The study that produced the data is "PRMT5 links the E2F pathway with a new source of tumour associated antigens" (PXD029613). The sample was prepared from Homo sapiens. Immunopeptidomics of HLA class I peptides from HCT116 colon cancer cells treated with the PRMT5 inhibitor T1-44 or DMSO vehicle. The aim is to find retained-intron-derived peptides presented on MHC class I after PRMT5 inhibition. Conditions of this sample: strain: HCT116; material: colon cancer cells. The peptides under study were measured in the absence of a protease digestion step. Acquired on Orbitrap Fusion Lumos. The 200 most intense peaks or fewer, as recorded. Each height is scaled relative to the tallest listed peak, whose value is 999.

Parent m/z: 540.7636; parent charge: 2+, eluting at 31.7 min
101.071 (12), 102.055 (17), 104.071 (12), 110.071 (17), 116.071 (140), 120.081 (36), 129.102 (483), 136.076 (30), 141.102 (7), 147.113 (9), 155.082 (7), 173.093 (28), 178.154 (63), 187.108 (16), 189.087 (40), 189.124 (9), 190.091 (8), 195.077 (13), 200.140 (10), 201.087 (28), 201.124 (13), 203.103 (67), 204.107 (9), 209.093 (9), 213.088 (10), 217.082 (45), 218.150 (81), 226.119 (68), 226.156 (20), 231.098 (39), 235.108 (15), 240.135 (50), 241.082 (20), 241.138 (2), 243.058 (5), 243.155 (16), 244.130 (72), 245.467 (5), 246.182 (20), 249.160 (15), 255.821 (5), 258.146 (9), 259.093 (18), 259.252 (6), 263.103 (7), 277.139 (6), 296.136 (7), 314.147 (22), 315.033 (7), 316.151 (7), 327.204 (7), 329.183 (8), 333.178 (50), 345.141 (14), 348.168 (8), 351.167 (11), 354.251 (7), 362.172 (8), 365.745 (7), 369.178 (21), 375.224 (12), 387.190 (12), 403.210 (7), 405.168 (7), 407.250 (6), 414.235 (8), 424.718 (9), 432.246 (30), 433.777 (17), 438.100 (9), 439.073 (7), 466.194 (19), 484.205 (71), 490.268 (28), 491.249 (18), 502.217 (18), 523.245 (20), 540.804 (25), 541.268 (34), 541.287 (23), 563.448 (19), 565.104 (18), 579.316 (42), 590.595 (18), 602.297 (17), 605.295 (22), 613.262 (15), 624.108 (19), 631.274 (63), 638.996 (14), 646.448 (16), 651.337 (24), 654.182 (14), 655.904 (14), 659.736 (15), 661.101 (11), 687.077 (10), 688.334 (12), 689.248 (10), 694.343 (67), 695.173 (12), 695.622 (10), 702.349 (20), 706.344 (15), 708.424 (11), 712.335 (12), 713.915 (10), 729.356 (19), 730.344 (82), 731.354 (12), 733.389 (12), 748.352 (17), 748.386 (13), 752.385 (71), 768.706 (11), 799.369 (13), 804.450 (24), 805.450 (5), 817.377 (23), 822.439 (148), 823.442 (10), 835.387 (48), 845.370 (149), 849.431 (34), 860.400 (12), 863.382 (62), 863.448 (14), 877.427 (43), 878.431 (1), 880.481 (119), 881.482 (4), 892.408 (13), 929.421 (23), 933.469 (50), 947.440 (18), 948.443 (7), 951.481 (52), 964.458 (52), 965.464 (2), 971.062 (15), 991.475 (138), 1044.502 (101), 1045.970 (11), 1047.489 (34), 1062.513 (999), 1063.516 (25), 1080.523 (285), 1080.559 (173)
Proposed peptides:
* EEKDFVDKA (0.99)
Modifications: none
Precursor mass error: -0.8 ppm
Share of listed intensity explained: 30%
From protein: Set1/Ash2 histone methyltransferase complex subunit ASH2 (ASH2L, Q9UBL3)
Location: 521-529
Residues whose order the peaks leave open: none
Fragment assignments:
1080.523: p
845.370: b(7)-H2O
822.439: y(7)
991.475: b(8)
730.344: b(6)-H2O
218.150: y(2)
484.205: b(4)-H2O
694.343: y(6)
631.274: b(5)-H2O
863.382: b(7)
951.481: y(8)
933.469: y(8)-H2O
333.178: y(3)
835.387: a(7)
579.316: y(5)
231.098: a(2)
120.081: imm. F
432.246: y(4)
490.268: int KDFV
369.178: b(3)-H2O
241.082: b(2)-H2O
259.093: b(2)
502.217: b(4)
102.055: a(1)
748.352: b(6)
201.124: y(2)-NH3
731.354: b(6)-H2O iso1
387.190: b(3)
200.140: y(2)-H2O
823.442: y(7) iso1
362.172: int DFV
414.235: y(4)-H2O
403.210: y(7)-NH3++
316.151: y(3)-NH3